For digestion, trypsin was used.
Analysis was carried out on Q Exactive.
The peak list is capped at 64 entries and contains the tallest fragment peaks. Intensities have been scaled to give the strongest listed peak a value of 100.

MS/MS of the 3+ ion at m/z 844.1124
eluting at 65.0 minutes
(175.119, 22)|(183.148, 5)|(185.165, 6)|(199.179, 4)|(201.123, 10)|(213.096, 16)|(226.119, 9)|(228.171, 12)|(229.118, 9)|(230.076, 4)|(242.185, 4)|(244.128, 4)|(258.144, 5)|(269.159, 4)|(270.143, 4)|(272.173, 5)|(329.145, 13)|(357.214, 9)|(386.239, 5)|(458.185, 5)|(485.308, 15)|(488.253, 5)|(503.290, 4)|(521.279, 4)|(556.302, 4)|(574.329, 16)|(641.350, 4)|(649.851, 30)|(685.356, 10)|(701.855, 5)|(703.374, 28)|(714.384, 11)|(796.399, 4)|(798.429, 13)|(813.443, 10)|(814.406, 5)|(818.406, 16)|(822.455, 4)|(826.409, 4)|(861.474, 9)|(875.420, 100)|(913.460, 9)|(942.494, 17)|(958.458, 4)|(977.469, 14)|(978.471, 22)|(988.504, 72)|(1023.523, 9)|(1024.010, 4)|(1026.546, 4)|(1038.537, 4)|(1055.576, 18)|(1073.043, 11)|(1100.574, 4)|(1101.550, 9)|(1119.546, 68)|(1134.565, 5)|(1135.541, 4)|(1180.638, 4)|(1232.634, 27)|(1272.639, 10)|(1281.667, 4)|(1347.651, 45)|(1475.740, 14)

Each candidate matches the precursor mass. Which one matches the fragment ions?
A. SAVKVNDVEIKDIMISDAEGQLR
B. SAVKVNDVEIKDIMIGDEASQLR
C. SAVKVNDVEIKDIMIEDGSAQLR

SAVKVNDVEIKDIMIGDEASQLR, listed as B. Compare the matched b and y ions: 17 for A, 21 for B and 18 for C.

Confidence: 99%
Fragment assignments: 175.119 is y1; 201.123 is int VE-CO; 228.171 is int VK; 229.118 is int VE; 230.076 is int ND; 242.185 is int IK; 244.128 is int KD; 258.144 is b3; 329.145 is int VND; 357.214 is int IKD; 386.239 is b4; 458.185 is int NDVE; 485.308 is b5; 488.253 is int KDIM; 503.290 is y4; 574.329 is y5; 649.851 is b12^2+; 685.356 is y6-H2O; 703.374 is y6; 714.384 is b7; 813.443 is b8; 818.406 is y7; 875.420 is y8; 942.494 is b9; 988.504 is y9; 1023.523 is y18^2+; 1038.537 is b10-NH3; 1055.576 is b10; 1073.043 is y19^2+; 1101.550 is y10-H2O; 1119.546 is y10; 1232.634 is y11; 1281.667 is b12-NH3; 1347.651 is y12; 1475.740 is y13